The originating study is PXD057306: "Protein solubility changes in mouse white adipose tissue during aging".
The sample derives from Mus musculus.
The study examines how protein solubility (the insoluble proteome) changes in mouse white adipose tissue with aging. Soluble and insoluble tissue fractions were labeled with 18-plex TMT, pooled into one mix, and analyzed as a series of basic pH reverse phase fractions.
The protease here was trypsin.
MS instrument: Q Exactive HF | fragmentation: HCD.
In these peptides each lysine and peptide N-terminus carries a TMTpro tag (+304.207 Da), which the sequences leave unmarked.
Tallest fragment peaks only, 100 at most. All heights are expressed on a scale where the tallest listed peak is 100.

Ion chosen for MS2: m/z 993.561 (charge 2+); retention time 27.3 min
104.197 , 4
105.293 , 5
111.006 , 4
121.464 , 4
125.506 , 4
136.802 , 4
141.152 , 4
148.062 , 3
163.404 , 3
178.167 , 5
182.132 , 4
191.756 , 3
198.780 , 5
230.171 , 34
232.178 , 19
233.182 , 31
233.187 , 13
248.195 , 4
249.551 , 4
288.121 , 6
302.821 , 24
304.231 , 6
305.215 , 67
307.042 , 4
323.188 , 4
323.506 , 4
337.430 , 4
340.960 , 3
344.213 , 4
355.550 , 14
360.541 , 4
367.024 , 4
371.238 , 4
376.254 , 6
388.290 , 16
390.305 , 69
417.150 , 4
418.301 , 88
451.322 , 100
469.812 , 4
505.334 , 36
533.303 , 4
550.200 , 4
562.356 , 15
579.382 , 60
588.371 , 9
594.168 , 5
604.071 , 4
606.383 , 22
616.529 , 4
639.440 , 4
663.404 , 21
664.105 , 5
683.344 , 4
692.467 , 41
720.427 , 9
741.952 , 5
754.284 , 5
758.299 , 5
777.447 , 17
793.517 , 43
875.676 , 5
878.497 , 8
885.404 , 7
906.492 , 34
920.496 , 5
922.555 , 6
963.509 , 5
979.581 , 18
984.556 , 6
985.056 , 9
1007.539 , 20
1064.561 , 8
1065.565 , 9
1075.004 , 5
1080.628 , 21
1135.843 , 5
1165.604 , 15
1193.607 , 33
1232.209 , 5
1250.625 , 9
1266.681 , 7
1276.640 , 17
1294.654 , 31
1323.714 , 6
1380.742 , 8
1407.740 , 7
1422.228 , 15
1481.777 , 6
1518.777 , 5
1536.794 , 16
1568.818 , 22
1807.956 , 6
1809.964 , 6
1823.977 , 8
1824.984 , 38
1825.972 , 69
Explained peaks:
y1: 451.322
b1: 418.301
a1: 390.305
tag ion: 305.215
y2: 579.382
y4: 793.517
y3: 692.467
b2: 505.334
b7: 906.492
b10: 1193.607
b11: 1294.654
y13: 1568.818
b3: 606.383
y7: 1080.628
b4: 663.404
b8: 1007.539
y6: 979.581
b11-H2O: 1276.640
b6: 777.447
a10: 1165.604
y2-NH3: 562.356
p-H2O++ isotope: 985.056
b5: 720.427
b3-H2O: 588.371
b9 isotope: 1065.565
b9: 1064.561
a7: 878.497
y11: 1380.742
b12: 1407.740
y10: 1323.714
y12: 1481.777
p-H2O++: 984.556
int(GET): 288.121
y5: 922.555
b13-NH3: 1518.777
Putative peptide: ISTGGGETGETLQK
Reliability: 0.99
Other possibilities: none
Modified residues: only the fixed ones
Elemental formula: C72[13C]14H146N18[15N]4O30
Intensity explained: 63%
Protein: Periostin (Postn, Q62009)
Location: 767-780
Organism: Mus musculus
Neutral mass: 1985.107 Da
Order taken from the database: none